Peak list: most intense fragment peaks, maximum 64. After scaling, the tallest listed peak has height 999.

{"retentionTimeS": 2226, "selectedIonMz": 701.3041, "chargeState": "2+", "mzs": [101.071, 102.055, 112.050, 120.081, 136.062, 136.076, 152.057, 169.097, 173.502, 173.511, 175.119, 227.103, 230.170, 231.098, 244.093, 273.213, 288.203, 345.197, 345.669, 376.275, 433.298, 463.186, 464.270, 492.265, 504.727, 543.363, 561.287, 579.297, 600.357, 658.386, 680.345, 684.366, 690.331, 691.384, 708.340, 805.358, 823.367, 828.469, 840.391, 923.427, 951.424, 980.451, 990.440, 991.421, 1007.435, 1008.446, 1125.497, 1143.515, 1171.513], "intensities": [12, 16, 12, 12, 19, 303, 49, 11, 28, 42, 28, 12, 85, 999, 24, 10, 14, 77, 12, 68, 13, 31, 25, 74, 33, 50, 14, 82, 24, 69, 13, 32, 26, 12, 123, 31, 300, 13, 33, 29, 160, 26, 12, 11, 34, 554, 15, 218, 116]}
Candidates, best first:
1) (tmt)-DFSEDQGYPD	99%
Mods: a TMT 6/10/11-plex tag on the N-terminus | Formula: C58[13C]4H85N12[15N]O24 | Mass error: +0.1 ppm | Bonds covered: 8 of 9 | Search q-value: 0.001 | From protein: Neuroendocrine protein 7B2 (SCG5, P05408) | Peptide ends: one end was not made by the enzyme
Assigned peaks: imm Q 101.071, imm E 102.055, imm F 120.081, imm Y 136.076, cleaved tag 230.170, y2 231.098, int DQ 244.093, b1 345.197, a2 464.270, b2 492.265, b3-H2O 561.287, b3 579.297, a4 680.345, b4-H2O 690.331, b4 708.340, b5-H2O 805.358, b5 823.367, a6 923.427, b6 951.424, a7 980.451, b7-H2O 990.440, b7-NH3 991.421, b7 1008.446, a8 1143.515, b8 1171.513

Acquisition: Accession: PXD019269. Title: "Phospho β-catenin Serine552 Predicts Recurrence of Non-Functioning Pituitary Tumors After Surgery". Organism(s): Homo sapiens. The sample: material: pituitary tumour tissue; clinical group: non-functioning pituitary tumour; extract: TiO2 phosphopeptide enrichment; tmt channels: non-invasive/non-recurrent (126), invasive (127, 129), recurrent (130); fraction: bRPLC fraction 6. The protease used was trypsin. Tandem mass spectra were obtained on LTQ Orbitrap by means of HCD fragmentation.